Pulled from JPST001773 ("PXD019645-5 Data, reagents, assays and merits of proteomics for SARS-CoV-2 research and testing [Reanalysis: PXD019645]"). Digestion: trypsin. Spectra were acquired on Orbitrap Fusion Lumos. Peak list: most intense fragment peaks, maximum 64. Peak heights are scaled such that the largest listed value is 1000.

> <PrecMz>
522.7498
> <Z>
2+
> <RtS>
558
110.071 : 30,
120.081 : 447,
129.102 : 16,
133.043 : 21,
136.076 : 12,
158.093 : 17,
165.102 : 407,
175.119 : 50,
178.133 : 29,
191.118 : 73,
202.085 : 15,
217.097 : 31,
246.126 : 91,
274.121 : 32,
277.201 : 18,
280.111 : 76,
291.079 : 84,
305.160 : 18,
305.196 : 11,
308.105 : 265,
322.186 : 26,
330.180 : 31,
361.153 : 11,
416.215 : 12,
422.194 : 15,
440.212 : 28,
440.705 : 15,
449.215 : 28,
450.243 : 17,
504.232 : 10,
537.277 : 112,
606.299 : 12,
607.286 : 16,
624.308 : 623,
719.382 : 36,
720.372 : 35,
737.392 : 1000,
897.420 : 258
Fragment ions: 120.081 immonium F, 133.043 immonium C(cam), 158.093 y1-NH3, 175.119 y1, 246.126 C[Carbamidomethyl]L-CO internal, 274.121 C[Carbamidomethyl]L internal, 280.111 a2, 305.160 y2-NH3, 308.105 b2, 322.186 y2, 361.153 C[Carbamidomethyl]LS internal, 416.215 LSSQ internal, 440.212 y7-H2O²⁺, 440.705 y7-NH3²⁺, 449.215 y7²⁺, 450.243 y3, 537.277 y4, 606.299 y5-H2O, 607.286 y5-NH3, 624.308 y5, 719.382 y6-H2O, 720.372 y6-NH3, 737.392 y6, 897.420 y7
Best candidate: FC[Carbamidomethyl]LSSQFR
ID confidence: 0.99
Other possibilities: -
PTMs: carbamidomethylation on C2
Monoisotopic mass: 1043.4859 Da
Explained intensity: 81%
Cleavages seen: 7 of 7
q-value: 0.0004
Measured neutral mass: 1043.485 Da